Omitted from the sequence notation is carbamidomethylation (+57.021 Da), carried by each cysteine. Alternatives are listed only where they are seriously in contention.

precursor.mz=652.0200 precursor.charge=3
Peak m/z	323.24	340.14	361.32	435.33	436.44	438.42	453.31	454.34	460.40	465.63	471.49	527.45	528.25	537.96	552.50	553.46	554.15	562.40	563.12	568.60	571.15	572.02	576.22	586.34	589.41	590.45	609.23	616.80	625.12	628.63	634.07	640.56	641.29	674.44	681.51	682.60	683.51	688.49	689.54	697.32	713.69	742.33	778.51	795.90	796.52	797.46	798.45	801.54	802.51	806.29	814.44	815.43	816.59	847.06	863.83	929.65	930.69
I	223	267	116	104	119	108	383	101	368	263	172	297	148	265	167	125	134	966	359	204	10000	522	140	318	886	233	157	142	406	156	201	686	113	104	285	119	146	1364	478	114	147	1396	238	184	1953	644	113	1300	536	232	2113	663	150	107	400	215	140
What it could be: {"EVDKGAVDPNKLVEVWR": "99%"}
Theoretical neutral mass: 1953.0320 Da
Precursor mass error: +3.2 ppm
Explained intensity: 70%
Bond coverage: 7 of 16
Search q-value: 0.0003
Measured neutral mass: 1953.038 Da
Explained peaks: 571.15 -> y9++; 814.44 -> b8; 796.52 -> b8-H2O; 742.33 -> y13++; 688.49 -> y5; 801.54 -> y6; 589.41 -> y4; 815.43 -> b8 M+1; 802.51 -> y6 M+1; 689.54 -> y5 M+1; 460.40 -> y3; 681.51 -> b7-H2O; 590.45 -> y4 M+1; 929.65 -> y7; 634.07 -> b12++; 930.69 -> y7 M+1; 682.60 -> b7-H2O M+1

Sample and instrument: Conditions of this sample: material: root nodule bacteroids. Proteins were cut into peptides with trypsin. Mass spectrometer: LTQ Orbitrap. Fragmentation method: CID. Low-resolution MS/MS; allow 0.5 m/z on fragment masses.